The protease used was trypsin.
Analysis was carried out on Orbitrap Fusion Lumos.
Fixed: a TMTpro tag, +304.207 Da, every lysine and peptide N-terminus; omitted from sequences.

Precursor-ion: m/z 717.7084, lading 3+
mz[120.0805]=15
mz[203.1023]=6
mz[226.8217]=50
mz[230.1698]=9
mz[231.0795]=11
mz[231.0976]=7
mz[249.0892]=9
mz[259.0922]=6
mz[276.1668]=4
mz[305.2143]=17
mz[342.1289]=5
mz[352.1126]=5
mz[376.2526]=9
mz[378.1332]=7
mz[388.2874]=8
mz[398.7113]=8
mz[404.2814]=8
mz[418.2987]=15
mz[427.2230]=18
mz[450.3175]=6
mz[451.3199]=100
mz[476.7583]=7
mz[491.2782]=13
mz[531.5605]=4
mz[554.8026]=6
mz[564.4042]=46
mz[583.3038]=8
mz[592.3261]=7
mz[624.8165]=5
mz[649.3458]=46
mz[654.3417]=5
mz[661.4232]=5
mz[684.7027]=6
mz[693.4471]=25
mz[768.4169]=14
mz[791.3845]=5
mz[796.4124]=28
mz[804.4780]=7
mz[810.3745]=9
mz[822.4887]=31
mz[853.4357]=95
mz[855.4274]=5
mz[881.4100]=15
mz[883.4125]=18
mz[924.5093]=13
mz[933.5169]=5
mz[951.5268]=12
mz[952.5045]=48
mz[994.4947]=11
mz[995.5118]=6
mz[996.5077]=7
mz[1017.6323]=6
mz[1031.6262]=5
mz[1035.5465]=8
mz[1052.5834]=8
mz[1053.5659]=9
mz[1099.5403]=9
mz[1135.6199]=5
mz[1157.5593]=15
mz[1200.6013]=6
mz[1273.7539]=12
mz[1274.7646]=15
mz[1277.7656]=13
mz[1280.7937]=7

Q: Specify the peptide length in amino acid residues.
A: Residues: 14.

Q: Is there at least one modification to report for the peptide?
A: Yes. Modification list: oxidation on M8.

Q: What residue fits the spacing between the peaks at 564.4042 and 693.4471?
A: Peak-to-peak difference 129.0429; matches glutamate (E), residue mass 129.0426.

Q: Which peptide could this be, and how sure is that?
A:
1) ADTGFGVM(+15.99)TEEELK (confidence 99%)

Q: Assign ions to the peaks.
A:
451.3199: y1 +K
564.4042: y2 +L
693.4471: y3 +E
822.4887: y4 +E
951.5268: y5 +E
1052.5834: y6 +T
376.2526: b1 +A
491.2782: b2 +D
592.3261: b3 +T
649.3458: b4 +G
796.4124: b5 +F
853.4357: b6 +G
952.5045: b7 +V
1099.5403: b8 +M(+15.99)
804.4780: y4-H2O
933.5169: y5-H2O
1035.5465: y6-NH3
1135.6199: y7-CH4SO
768.4169: a5
924.5093: a7
203.1023: TE-CO internal
231.0795: M(+15.99)T-H2O internal
231.0976: TE internal
249.0892: M(+15.99)T internal
259.0922: EE internal
378.1332: M(+15.99)TE internal
120.0805: immonium F
305.2143: whole tag

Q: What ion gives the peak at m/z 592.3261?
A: m/z: 592.3261 | Ion: b3 | Description: the first 3 residues (ADT), charge 1+

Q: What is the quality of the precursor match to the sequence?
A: theoretical_mz=717.7094; error=-1.3 ppm.